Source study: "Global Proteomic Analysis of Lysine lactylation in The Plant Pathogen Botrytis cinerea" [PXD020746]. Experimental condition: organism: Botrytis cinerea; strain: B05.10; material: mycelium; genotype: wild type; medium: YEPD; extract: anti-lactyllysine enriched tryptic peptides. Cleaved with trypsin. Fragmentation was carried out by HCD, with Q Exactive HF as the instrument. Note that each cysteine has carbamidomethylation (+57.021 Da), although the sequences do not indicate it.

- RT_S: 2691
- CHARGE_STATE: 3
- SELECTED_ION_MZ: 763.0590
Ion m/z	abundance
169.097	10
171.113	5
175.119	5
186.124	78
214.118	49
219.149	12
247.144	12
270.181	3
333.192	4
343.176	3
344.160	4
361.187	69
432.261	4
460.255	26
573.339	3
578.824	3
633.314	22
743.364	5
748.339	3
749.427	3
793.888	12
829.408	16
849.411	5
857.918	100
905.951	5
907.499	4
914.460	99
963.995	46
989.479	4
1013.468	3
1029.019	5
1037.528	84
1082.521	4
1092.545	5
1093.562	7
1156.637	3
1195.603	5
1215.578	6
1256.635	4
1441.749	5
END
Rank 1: NVFVIGATNRPEQLDNALCR [secure]
Formula: C97H159N31O31S
Theoretical neutral mass: 2286.1539 Da
Error: +0.6 ppm
Share of listed intensity explained: 92%
Bonds covered: 12 of 19
Ions assigned: 857.918 -> y15^2, 914.460 -> y16^2, 1037.528 -> y18^2, 186.124 -> a2, 361.187 -> b3, 214.118 -> b2, 963.995 -> y17^2, 460.255 -> b4, 633.314 -> y5, 829.408 -> y14^2, 793.888 -> y13^2, 247.144 -> int. VF, 219.149 -> int. VF-28, 1215.578 -> y10, 743.364 -> y12^2, 171.113 -> int. IG, 849.411 -> y15-17^2, 905.951 -> y16-17^2, 175.119 -> y1, 1029.019 -> y18-17^2, 432.261 -> a4, 344.160 -> b3-17, 333.192 -> a3, 989.479 -> y8, 573.339 -> b5, 270.181 -> int. VIG, 748.339 -> y6, 343.176 -> b3-18